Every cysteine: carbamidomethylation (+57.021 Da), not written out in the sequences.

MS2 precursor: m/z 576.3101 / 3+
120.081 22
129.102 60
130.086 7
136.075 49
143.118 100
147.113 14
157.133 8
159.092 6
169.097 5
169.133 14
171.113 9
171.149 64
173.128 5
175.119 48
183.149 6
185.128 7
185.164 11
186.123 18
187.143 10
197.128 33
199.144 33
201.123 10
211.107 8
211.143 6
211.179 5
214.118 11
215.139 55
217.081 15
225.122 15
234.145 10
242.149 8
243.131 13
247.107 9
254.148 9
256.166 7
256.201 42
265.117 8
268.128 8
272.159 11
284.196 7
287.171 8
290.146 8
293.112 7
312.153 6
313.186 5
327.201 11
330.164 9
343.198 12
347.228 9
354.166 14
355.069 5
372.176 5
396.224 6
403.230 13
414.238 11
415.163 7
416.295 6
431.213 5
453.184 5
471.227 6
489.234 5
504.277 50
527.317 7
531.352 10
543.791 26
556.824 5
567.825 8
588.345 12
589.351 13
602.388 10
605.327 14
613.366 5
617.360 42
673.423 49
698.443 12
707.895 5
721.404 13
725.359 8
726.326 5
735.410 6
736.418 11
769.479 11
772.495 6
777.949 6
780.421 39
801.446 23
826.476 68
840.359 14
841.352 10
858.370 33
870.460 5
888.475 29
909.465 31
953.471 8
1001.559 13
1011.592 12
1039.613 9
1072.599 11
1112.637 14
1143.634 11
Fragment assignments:
m/z 129.102: y1-H2O
m/z 130.086: y1-NH3
m/z 136.075: imm(Y)
m/z 147.113: y1
m/z 234.145: y2
m/z 265.117: a2
m/z 293.112: b2
m/z 347.228: y3
m/z 531.352: y5
m/z 602.388: y6
m/z 673.423: y7
m/z 726.326: b6-H2O
m/z 772.495: y8
m/z 840.359: b7-H2O
m/z 841.352: b7-NH3
m/z 858.370: b7
Shortlist:
- EYIHSNNPVAAALLSK: confident, 99%
Elemental formula: C77H123N21O24
Error: +2.0 ppm
Cleavages seen: 9 of 15
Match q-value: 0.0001
Neutral mass: 1725.908 Da

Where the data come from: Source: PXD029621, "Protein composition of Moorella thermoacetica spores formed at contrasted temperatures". Sample from Moorella thermoacetica ATCC 39073. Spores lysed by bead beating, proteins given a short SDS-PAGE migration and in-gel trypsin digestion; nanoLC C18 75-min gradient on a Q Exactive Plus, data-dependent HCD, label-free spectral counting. Conditions of this sample: strain: ATCC 39073; material: spores; treatment: sporulation at 55 °C; medium: meat liver agar; extract: total spore protein extract. Enzymatic digestion was performed using trypsin. Which instrument and fragmentation? Exactive Plus and HCD.